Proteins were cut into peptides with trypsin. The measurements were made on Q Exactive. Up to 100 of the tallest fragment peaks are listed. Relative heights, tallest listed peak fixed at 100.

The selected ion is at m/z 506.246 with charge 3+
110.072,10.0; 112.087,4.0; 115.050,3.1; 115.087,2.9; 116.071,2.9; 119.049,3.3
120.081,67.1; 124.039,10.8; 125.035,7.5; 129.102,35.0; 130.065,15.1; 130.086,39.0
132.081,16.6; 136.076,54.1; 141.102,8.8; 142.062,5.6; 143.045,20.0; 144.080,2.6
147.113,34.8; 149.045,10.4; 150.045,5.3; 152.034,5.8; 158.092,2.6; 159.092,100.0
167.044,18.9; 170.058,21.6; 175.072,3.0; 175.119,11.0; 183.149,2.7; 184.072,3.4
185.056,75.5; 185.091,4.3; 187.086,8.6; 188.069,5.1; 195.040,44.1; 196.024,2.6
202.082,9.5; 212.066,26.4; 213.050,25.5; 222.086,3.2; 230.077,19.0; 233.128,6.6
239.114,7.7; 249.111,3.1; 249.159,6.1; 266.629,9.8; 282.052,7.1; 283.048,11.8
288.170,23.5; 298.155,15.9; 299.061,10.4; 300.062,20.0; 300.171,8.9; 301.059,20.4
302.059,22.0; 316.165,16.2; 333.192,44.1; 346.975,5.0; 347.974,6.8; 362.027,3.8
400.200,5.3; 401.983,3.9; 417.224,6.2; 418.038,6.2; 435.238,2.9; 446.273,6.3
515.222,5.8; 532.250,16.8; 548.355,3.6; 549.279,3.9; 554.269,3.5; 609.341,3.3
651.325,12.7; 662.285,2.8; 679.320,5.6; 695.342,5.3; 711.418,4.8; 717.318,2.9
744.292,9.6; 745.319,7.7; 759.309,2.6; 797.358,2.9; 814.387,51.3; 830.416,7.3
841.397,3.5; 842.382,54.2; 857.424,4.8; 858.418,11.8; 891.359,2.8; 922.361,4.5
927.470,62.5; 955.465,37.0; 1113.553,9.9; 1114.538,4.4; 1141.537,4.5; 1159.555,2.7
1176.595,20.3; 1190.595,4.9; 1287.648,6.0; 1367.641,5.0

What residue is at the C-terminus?
K = lysine.

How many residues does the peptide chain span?
11 residues in total.

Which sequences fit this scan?
* DNPYRDFYIWK, secure, 99%

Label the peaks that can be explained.
ion	m/z
immonium R-NH3	112.09
immonium F	120.08
y(1)-H2O	129.10
y(1)-NH3	130.09
immonium Y	136.08
y(1)	147.11
immonium W	159.09
a(2)	202.08
b(2)-H2O	212.07
b(2)-NH3	213.05
b(2)	230.08
y(2)-NH3	316.17
y(2)	333.19
int(PYR)	417.22
y(3)	446.27
int(PYRD)	532.25
y(4)	609.34
int(PYRDF)	679.32
b(6)-NH3	744.29
int(PYRDFY)	842.38
b(7)-NH3	891.36
y(8)	1190.60
y(9)	1287.65

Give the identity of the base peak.
m/z 159.092 is labelled immonium W, which refers to the immonium ion of tryptophan.